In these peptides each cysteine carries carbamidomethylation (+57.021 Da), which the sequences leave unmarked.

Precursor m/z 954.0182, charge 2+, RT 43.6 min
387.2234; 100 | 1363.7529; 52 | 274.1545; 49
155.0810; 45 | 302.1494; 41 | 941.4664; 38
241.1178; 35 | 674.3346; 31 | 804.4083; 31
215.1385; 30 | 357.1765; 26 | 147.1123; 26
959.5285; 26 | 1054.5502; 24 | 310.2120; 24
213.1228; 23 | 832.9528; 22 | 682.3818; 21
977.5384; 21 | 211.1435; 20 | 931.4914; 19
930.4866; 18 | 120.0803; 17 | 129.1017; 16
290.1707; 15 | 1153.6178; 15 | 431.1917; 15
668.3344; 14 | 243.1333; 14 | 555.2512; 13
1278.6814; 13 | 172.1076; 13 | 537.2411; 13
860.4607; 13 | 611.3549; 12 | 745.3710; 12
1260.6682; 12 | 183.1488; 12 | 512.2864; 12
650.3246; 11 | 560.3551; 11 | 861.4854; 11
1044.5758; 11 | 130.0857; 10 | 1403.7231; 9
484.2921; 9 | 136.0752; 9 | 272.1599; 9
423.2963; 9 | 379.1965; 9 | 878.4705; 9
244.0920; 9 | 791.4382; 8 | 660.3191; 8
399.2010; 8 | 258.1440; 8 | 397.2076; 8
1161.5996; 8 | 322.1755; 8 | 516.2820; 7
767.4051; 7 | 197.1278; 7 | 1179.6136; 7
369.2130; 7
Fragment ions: 120.0803 -> immonium F, 129.1017 -> y1-H2O, 130.0857 -> y1-NH3, 147.1123 -> y1, 215.1385 -> a2, 243.1333 -> b2, 272.1599 -> y2-H2O, 290.1707 -> y2, 302.1494 -> internal-PGF, 310.2120 -> internal-PIV, 322.1755 -> b3-H2O, 369.2130 -> y3-H2O, 379.1965 -> b4-H2O, 387.2234 -> y3, 397.2076 -> b4, 399.2010 -> internal-PGFP, 423.2963 -> internal-PIVL, 512.2864 -> internal-PGFPI, 560.3551 -> internal-PIVLH, 611.3549 -> internal-PGFPIV, 682.3818 -> y13^2, 804.4083 -> y8, 832.9528 -> y16^2, 941.4664 -> y9, 1054.5502 -> y10, 1153.6178 -> y11, 1363.7529 -> y13, 1403.7231 -> b14-H2O
Candidates, best first: {"ELPGFPIVLHGSSSVPE[Methyl]K": "90%"}
Theoretical neutral mass: 1906.0200 Da | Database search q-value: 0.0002 | From protein: Fructose-1,6-bisphosphate aldolase, class II (fba, A0A2A6ECV4) | Protein's organism: Prevotella intermedia | Order not shown by the fragments: E1-L2, P3-G4, P6-I7, G11-V15

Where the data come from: Biological source: Prevotella intermedia ATCC 25611 = DSM 20706. Recorded for this sample: strain: ATCC 25611; medium: brain-heart infusion and tryptic soy broth with hemin, vitamin K and cysteine; time: 24 h growth. enzyme=trypsin. Acquired on Orbitrap Fusion Lumos.